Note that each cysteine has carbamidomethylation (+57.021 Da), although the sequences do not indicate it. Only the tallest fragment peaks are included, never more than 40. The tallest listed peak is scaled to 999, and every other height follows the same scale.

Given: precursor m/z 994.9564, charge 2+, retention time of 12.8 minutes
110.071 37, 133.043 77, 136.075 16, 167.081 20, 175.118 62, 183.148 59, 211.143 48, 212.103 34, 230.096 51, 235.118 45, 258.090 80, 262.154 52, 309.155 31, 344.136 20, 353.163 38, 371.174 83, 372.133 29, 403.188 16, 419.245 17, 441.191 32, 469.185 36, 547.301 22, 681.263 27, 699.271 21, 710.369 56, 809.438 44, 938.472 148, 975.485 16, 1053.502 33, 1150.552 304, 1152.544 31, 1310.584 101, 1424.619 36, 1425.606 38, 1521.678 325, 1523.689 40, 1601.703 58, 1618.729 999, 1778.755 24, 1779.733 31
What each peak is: 175.118 is y1; 419.245 is y3; 547.301 is y4; 710.369 is y5; 809.438 is y6; 938.472 is y7; 1053.502 is y8; 1150.552 is y9; 1310.584 is y10; 1424.619 is y11; 1521.678 is y12; 1618.729 is y13; 1778.755 is y14; 211.143 is b2; 371.174 is b3; 1601.703 is y13-NH3; 353.163 is b3-H2O; 183.148 is a2; 212.103 is PN internal; 230.096 is PC-CO internal; 258.090 is PC internal; 309.155 is PPN internal; 372.133 is PNC internal; 469.185 is CPPN internal; 681.263 is PPNCPD internal; 133.043 is immonium C(cam); 136.075 is immonium Y
Likeliest peptide: LPCPPNCPDEVYQLMR
How sure: secure
Modifications: only the fixed ones
Calculated monoisotopic mass: 1987.8954 Da
Precursor error: +1.4 ppm
Explained intensity: 88%
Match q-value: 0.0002
Residues the ladder does not order: L1-P2, L14-M15

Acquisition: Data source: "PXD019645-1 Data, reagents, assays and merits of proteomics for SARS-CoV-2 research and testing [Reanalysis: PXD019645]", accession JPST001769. For digestion, trypsin was used. Instrument: Orbitrap Fusion Lumos.